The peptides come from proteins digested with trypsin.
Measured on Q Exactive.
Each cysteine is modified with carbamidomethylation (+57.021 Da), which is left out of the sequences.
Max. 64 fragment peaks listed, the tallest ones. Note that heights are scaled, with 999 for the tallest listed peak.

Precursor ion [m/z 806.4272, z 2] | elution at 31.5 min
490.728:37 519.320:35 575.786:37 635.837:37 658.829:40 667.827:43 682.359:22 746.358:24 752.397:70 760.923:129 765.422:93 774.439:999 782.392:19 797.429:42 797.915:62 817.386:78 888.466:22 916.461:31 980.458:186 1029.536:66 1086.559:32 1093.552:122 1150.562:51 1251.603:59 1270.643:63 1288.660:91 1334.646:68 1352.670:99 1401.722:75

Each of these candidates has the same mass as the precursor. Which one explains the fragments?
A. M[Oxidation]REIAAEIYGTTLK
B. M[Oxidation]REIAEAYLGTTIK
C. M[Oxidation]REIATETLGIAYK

B, which is M[Oxidation]REIAEAYLGTTIK.

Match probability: 99%
What each peak is:
* 519.320 = y5
* 746.358 = b6
* 817.386 = b7 +A
* 980.458 = b8 +Y
* 490.728 = b8++
* 1093.552 = b9 +L
* 1150.562 = b10 +G
* 575.786 = b10++
* 1251.603 = b11 +T
* 1352.670 = b12 +T
* 682.359 = b6-CH4SO
* 916.461 = b8-CH4SO
* 1086.559 = b10-CH4SO
* 1288.660 = b12-CH4SO
* 1334.646 = b12-H2O
* 667.827 = b12-H2O++
* 797.429 = p-H2O++
* 797.915 = p-NH3++